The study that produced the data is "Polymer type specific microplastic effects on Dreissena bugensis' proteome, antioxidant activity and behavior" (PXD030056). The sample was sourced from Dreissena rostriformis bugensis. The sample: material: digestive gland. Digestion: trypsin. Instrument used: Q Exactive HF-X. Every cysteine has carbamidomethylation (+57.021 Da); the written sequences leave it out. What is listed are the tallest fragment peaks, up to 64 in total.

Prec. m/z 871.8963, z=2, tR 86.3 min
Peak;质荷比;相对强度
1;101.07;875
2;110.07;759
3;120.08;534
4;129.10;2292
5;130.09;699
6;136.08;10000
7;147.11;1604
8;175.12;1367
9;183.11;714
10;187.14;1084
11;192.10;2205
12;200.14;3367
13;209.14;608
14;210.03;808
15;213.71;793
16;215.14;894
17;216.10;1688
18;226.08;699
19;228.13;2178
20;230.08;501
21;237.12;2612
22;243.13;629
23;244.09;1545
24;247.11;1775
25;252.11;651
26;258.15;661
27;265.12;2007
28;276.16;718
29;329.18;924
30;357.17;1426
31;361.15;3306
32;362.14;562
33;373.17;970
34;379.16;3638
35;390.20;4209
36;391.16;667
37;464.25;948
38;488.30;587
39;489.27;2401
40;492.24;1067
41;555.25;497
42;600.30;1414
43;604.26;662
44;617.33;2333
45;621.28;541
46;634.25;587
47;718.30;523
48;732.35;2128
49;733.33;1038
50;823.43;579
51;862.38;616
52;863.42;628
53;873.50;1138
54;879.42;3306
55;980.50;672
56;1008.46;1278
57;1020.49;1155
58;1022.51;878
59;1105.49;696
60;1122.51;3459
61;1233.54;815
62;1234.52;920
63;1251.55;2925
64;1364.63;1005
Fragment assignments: y1 +K 147.11 | y2 +E 276.16 | y3 +N 390.20 | y4 +V 489.27 | y5 +Q 617.33 | y6 +D 732.35 | y7 +F 879.42 | y8 +E 1008.46 | y9 +N 1122.51 | y10 +E 1251.55 | y11 +L 1364.63 | b2 +YT 265.12 | b3 +N 379.16 | b4 +L 492.24 | b5 +E 621.28 | y1-H2O 129.10 | y1-NH3 130.09 | y2-H2O 258.15 | y3-NH3 373.17 | y5-NH3 600.30 | y9-NH3 1105.49 | y10-H2O 1233.54 | y10-NH3 1234.52 | b2-H2O 247.11 | b3-H2O 361.15 | b5-NH3 604.26 | b6-NH3 718.30 | a2 237.12 | a4 464.25 | int. NL-CO 200.14 | int. LE-CO 215.14 | int. TN 216.10 | int. EN-H2O 226.08 | int. NL 228.13 | int. LE 243.13 | int. EN 244.09 | int. TNL 329.18 | int. NLE 357.17 | Imm-Q 101.07 | Imm-F 120.08 | Imm-Y 136.08
Top hit: YTNLENEFDQVNEK 99%
Mods: none
Precursor error: -0.8 ppm
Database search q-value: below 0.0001
Protein match: Tropomyosin (DPMN_114642, A0A9D4QRY0)
Position in protein: 50-63
Order taken from the database: Y1-T2